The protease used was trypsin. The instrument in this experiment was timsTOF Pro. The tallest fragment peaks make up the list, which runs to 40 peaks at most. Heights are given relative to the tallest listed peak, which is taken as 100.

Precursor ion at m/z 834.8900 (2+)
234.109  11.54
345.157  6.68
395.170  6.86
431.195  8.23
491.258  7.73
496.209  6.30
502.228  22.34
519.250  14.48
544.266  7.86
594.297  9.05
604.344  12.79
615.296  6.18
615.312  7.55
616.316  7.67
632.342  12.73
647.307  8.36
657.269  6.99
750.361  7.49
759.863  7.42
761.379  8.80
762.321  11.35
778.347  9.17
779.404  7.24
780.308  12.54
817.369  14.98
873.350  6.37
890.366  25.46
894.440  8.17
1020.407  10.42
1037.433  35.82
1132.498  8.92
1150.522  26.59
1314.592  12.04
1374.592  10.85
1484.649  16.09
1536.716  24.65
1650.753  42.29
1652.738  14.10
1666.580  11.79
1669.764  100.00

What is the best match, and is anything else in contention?
LAGNYLFEQHDFTN (99%)

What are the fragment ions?
1037.433 -> y8 | 1150.522 -> y9 | 890.366 -> y7 | 1536.716 -> b13 | 502.228 -> b5-NH3 | 1484.649 -> y12 | 604.344 -> a6 | 632.342 -> b6 | 234.109 -> y2 | 1020.407 -> y8-NH3 | 778.347 -> y13²⁺ | 1132.498 -> y9-H2O | 615.312 -> b6-NH3 | 759.863 -> b13-H2O²⁺ | 779.404 -> b7 | 395.170 -> internal-EQH | 496.209 -> y4